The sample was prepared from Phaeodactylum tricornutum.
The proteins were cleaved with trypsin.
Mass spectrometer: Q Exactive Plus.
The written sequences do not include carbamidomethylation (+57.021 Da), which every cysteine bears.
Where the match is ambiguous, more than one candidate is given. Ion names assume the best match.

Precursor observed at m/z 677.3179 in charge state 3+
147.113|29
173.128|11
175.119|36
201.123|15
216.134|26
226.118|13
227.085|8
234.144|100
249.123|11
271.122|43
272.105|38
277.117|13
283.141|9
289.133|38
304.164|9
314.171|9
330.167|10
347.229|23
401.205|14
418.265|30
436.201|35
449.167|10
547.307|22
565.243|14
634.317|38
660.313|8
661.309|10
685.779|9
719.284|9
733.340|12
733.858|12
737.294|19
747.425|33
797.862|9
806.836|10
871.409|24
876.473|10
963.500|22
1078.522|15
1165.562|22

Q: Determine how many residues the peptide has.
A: The peptide has 18 residues.

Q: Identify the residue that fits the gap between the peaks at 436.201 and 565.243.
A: With a residue mass of 129.043, glutamate (E) matches the gap of 129.042.

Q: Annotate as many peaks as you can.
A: 147.113 = y1 +K | 234.144 = y2 +S | 347.229 = y3 +I | 418.265 = y4 +A | 547.307 = y5 +E | 747.425 = y7 +SL | 876.473 = y8 +E | 963.500 = y9 +S | 1078.522 = y10 +D | 1165.562 = y11 +S | 871.409 = y16²⁺ | 289.133 = b2 +CK | 436.201 = b3 +F | 565.243 = b4 +E | 737.294 = b6 +GD | 685.779 = b12²⁺ | 806.836 = b14²⁺ +LE | 216.134 = y2-H2O | 201.123 = y4-NH3²⁺ | 271.122 = b2-H2O | 272.105 = b2-NH3 | 719.284 = b6-H2O | 249.123 = internal FE-CO | 277.117 = internal FE | 314.171 = internal LEA | 330.167 = internal ESL | 401.205 = internal SLEA | 449.167 = internal FEGD

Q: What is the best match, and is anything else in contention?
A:
1) CKFEGDKSDSESLEAISK - 99%

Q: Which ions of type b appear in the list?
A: b2, b3, b4, b6, b12 and b14.

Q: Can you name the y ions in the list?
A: y1, y2, y3, y4, y5, y7, y8, y9, y10, y11 and y16.

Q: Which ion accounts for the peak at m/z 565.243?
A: m/z 565.243 is due to b4, that is, the first 4 residues (CKFE), charge 1+.

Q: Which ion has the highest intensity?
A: m/z 234.144, ion y2, the last 2 residues (SK), charge 1+.